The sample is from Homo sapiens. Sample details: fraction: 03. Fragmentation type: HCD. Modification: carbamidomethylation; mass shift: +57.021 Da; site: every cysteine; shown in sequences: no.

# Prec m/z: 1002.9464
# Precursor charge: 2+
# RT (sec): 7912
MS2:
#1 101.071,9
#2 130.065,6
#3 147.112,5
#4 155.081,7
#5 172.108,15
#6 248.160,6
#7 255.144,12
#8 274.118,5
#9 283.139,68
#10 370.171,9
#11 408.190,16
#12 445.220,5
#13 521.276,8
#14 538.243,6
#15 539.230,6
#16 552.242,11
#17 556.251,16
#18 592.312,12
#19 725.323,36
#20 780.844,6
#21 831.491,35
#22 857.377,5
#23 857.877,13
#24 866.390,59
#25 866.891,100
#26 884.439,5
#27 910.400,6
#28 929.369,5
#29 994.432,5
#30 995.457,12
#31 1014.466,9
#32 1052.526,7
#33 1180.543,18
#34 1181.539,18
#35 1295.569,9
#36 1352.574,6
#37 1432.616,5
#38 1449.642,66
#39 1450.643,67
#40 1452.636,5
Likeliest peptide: WSPGQPGN(deam)GQGSCVALCTK [95%]
Elemental formula: C83H129N25O29S2
Calculated monoisotopic mass: 2003.8829 Da
Share of listed intensity explained: 82%
Backbone bonds with an ion: 10 of 18
Protein's organism: Homo sapiens
Neutral mass: 2003.878 Da
Matched peaks:
147.112 y1
248.160 y2
408.190 y3
521.276 y4
592.312 y5
995.457 y9
1180.543 y11
1295.569 y12
1449.642 y14
725.323 y14(2+)
866.390 y17(2+)
274.118 b2
556.251 b5
1432.616 y14-17
780.844 y15-17(2+)
857.877 y17-17(2+)
538.243 b5-18
994.432 parent-17(2+)
155.081 PG internal
283.139 PGQ internal
370.171 SPGQ internal
552.242 PGQPGN(deam) internal
101.071 Q immonium
866.891 y17(2+)+i
1181.539 y11+i
1450.643 y14+i